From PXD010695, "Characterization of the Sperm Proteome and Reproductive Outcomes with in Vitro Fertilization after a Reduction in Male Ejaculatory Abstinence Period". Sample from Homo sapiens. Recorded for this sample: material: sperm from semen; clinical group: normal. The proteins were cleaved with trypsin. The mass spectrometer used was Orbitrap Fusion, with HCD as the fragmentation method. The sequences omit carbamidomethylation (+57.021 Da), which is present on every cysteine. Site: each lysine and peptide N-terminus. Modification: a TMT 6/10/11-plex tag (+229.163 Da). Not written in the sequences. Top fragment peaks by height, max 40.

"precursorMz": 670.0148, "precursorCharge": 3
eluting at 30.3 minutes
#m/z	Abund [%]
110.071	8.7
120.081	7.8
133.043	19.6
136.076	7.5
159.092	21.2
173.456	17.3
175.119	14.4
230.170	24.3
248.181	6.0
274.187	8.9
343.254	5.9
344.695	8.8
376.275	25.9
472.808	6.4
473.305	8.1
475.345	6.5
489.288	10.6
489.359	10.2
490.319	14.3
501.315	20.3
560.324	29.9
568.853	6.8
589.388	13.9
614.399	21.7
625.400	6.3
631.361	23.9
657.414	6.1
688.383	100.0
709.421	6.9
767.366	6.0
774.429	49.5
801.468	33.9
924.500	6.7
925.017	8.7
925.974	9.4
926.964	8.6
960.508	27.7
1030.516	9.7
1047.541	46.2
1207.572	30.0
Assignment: STAAAGLCSWCINIVR, secure, 99%
PTMs: only the fixed ones; Formula: C83[13C]4H143N24[15N]O25S2; Share of listed intensity explained: 70%; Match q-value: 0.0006; Protein: Dynein axonemal heavy chain 17 (DNAH17, Q9UFH2); Position in protein: 3235-3250; Organism: Homo sapiens; Measured neutral mass: 2007.023 Da; Stretches of unproven order: S1-A3, N13-I14
Annotation: {"688.38": "b6", "774.43": "y6", "1047.54": "y8", "801.47": "b7", "1207.57": "y9", "560.32": "b4", "960.51": "y7", "230.17": "cleaved tag", "631.36": "b5", "614.40": "y5", "159.09": "immonium W", "501.32": "y4", "133.04": "immonium C(cam)", "175.12": "y1", "489.29": "b3", "1030.52": "b9-H2O", "274.19": "y2"}